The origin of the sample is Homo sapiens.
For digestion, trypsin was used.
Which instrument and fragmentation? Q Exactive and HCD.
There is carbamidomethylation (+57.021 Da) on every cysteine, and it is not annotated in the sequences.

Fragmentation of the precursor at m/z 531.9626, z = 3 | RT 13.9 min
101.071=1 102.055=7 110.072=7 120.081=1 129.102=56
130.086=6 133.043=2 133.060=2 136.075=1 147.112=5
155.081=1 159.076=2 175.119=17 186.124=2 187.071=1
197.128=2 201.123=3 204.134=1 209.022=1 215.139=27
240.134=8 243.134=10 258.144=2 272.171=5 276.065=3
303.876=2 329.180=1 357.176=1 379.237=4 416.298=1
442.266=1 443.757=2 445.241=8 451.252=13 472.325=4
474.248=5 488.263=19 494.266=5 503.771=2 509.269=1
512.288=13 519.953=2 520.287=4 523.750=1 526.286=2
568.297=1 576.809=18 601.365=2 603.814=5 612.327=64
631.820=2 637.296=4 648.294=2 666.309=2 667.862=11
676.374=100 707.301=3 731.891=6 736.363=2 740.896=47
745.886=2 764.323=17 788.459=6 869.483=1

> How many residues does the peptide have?
Peptide length = 13 residues.

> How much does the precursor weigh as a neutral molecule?
Neutral mass = 3 × (m/z − 1.00728) = 1592.866 Da.

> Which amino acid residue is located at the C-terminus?
Arginine (R)

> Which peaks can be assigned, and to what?
175.119 y1 +R | 472.325 y4 +LAL | 601.365 y5 +E | 379.237 y6(2+) +R | 443.757 y7(2+) +E | 512.288 y8(2+) +H | 576.809 y9(2+) +E | 612.327 y10(2+) +A | 676.374 y11(2+) +K | 451.252 y11(3+) | 740.896 y12(2+) +E | 494.266 y12(3+) | 243.134 b2 +LE | 442.266 b4 +KA | 869.483 y7-NH3 | 503.771 y8-NH3(2+) | 568.297 y9-NH3(2+) | 603.814 y10-NH3(2+) | 667.862 y11-NH3(2+) | 731.891 y12-H2O(2+) | 215.139 a2 | 526.286 p-NH3(3+) | 240.134 int(EK-H2O) | 258.144 int(EK) | 329.180 int(EKA) | 102.055 imm(E) | 110.072 imm(H)

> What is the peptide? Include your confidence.
LEKAEHERELALR, 0.99